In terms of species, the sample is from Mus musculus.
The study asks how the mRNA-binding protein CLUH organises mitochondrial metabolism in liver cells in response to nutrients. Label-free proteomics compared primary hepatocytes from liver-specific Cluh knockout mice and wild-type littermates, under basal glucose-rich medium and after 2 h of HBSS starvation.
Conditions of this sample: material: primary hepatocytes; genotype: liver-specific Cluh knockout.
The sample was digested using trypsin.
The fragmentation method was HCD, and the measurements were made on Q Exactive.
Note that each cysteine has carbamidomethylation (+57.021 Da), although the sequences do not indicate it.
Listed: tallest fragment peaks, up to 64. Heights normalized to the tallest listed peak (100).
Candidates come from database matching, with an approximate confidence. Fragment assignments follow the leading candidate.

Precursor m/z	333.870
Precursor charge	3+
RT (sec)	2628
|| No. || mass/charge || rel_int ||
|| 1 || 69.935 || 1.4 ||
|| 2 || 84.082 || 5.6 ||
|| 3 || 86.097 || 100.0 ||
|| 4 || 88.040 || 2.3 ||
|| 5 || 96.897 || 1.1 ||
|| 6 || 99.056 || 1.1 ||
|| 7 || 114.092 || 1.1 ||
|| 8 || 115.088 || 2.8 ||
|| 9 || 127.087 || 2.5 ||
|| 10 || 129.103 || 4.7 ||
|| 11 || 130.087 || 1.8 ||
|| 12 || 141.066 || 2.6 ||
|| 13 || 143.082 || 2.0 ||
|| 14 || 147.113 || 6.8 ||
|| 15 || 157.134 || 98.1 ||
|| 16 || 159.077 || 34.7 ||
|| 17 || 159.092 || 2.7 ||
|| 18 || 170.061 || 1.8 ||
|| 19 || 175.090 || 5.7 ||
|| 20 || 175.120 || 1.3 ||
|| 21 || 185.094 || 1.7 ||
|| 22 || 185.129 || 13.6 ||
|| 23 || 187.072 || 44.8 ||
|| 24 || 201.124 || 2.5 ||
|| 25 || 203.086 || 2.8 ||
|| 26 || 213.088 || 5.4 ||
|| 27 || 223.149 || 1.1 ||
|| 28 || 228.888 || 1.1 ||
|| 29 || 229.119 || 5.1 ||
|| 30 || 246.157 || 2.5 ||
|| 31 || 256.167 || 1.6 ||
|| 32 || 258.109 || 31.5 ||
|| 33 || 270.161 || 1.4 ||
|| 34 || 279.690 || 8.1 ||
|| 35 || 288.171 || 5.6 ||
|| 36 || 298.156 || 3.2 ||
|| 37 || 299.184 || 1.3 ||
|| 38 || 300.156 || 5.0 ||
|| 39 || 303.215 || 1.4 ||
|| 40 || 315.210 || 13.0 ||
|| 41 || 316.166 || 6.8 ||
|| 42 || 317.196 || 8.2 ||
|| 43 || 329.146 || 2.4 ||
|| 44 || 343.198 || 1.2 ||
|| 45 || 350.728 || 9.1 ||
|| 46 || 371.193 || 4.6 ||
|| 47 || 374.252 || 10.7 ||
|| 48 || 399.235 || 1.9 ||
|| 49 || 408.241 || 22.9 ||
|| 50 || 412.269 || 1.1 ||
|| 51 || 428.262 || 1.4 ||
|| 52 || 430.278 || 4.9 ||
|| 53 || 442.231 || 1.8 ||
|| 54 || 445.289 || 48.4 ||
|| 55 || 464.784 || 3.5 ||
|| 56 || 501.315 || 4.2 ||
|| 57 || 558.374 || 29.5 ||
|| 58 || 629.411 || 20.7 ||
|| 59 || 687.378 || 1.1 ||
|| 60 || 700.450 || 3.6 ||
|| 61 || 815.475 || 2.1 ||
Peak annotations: y1 +K at 147.113, y2 +R at 303.215, y3 +A at 374.252, y4 +A at 445.289, y4++ at 223.149, y5 +L at 558.374, y5++ at 279.690, y6 +A at 629.411, y6++ at 315.210, y7 +A at 700.450, y7++ at 350.728, y8 +D at 815.475, y8++ at 408.241, y9++ +I at 464.784, b2 +AI at 185.129, b3 +D at 300.156, b4 +A at 371.193, b5 +A at 442.231, y1-H2O at 129.103, y1-NH3 at 130.087, y4-NH3 at 428.262, y8-H2O++ at 399.235, a2 at 157.134, a4 at 343.198, internal AA-CO at 115.088, internal AA at 143.082, internal DA-CO at 159.077, internal DA at 187.072, internal ID-CO at 201.124, internal ID at 229.119, internal AAL at 256.167, internal DAA at 258.109, internal AAR at 299.184, internal LAAR at 412.269, K-NH3 immonium at 84.082, L/I immonium at 86.097, D immonium at 88.040
Possible peptides: {"AIDAALAARK": "confident, 99%"}
Elemental formula: C43H78N14O13
Calculated monoisotopic mass: 998.5873 Da
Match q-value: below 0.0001
From protein: Delta-1-pyrroline-5-carboxylate dehydrogenase, mitochondrial (Aldh4a1, Q8CHT0)
Location: 104-113
Stretches of unproven order: none